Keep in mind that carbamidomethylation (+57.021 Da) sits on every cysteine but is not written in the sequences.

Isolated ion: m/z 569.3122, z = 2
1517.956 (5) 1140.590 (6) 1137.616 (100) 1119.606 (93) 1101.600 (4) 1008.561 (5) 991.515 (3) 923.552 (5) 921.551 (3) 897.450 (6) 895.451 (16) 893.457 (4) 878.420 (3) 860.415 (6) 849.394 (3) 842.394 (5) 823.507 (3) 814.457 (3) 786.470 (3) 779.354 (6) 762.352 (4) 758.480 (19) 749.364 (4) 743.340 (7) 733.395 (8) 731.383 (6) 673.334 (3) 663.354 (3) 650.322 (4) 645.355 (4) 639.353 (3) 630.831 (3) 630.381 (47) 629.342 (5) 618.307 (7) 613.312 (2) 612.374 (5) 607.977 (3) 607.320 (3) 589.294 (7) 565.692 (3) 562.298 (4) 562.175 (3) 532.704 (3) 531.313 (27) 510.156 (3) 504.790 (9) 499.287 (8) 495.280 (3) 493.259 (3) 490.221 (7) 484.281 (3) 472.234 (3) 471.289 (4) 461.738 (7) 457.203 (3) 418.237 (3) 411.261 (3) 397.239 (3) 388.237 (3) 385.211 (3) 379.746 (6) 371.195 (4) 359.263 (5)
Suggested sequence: ESYKVGDVLK (prob. 99%)
Formula: C51H84N12O17
Error: +1.9 ppm
Bonds covered: 8 of 9
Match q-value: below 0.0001
Protein: Complement factor H-related protein 5 (CFHR5, Q9BXR6)
Organism: Homo sapiens
Neutral mass: 1136.610 Da
Labelled peaks: y3 at 359.263 | internal-VGDV at 371.195 | y7 2+ at 379.746 | internal-GDVL at 385.211 | b4-H2O at 490.221 | y9 2+ at 504.790 | y5 at 531.313 | b5-H2O at 589.294 | b5 at 607.320 | y6-H2O at 612.374 | y6 at 630.381 | y7 at 758.480 | b7 at 779.354 | b8-H2O at 860.415 | b8 at 878.420 | y8 at 921.551 | b9 at 991.515 | y9 at 1008.561 | prec at 1137.616

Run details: The specimen is from Homo sapiens. Digested with trypsin. Note that the instrument was maXis.